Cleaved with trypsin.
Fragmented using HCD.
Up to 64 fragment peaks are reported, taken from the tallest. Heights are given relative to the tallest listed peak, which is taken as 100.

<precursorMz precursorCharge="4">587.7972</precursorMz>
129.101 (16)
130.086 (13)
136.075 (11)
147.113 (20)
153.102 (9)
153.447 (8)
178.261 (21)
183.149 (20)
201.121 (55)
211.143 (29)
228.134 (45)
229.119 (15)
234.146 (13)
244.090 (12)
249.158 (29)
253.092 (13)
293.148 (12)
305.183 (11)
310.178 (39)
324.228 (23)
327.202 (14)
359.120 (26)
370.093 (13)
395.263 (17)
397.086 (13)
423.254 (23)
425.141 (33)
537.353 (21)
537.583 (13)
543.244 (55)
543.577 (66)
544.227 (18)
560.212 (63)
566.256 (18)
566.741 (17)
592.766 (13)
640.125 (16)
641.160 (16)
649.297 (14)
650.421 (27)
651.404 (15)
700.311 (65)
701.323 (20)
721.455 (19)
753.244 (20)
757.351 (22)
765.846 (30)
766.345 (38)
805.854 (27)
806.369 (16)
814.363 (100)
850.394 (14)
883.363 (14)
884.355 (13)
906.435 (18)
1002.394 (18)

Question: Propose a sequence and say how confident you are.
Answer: LNVPLLAPMSQSNTHESSHASK - confident, 99%

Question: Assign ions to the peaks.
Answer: y1-H2O = 129.10 | y1-NH3 = 130.09 | y1 = 147.11 | b2 = 228.13 | y2 = 234.15 | y3 = 305.18 | b3-NH3 = 310.18 | internal-PLL = 324.23 | b3 = 327.20 | y15^3+ = 543.24 | y15^3+ 13C = 543.58 | y11^2+ = 592.77 | b6 = 650.42 | y13^2+ = 700.31 | b7 = 721.46 | y14^2+ = 765.85 | y14^2+ 13C = 766.35 | y15-NH3^2+ = 805.85 | y15^2+ = 814.36 | y17^2+ = 906.44